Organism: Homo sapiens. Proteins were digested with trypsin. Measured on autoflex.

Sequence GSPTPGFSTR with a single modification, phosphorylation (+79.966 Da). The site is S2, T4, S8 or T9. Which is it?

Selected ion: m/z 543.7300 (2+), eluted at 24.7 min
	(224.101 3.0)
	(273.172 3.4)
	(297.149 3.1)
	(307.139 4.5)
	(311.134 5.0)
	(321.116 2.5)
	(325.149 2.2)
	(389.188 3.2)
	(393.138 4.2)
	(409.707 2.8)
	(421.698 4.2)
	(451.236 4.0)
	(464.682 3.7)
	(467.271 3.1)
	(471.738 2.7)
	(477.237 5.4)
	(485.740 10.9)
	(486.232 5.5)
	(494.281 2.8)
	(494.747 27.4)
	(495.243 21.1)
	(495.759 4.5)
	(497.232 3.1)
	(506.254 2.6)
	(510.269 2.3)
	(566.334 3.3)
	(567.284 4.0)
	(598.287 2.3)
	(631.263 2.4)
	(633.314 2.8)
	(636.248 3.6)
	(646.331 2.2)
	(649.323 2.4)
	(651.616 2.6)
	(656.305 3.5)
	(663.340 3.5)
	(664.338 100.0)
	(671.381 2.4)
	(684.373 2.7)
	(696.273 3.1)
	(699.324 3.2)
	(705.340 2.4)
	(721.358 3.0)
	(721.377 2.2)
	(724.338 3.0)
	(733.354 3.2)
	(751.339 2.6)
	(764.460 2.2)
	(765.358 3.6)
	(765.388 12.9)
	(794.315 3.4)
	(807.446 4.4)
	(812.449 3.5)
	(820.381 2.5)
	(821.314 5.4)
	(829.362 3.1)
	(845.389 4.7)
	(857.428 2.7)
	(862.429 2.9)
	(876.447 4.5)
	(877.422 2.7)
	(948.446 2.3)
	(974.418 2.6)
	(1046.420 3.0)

S2 fits y7 at 765.388 and y8 at 862.429; the alternative, T4, fails to. The evidence from y5 at 567.284, y6 at 664.338 and y7 at 765.388 fits S2 and not S8. Modification at S2 explains y5 at 567.284, y6 at 664.338 and y7 at 765.388; modification at T9 does not. The peptide is GS(+79.97)PTPGFSTR; the site is S2.

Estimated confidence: near certain, 99%
Matched peaks: y4 (510.269) | y5 (567.284) | y6 (664.338) | y7 (765.388) | y8 (862.429) | y6-H2O (646.331) | b3-H3PO4 (224.101) | b4-H3PO4 (325.149) | parent-H3PO4 2+ (494.747)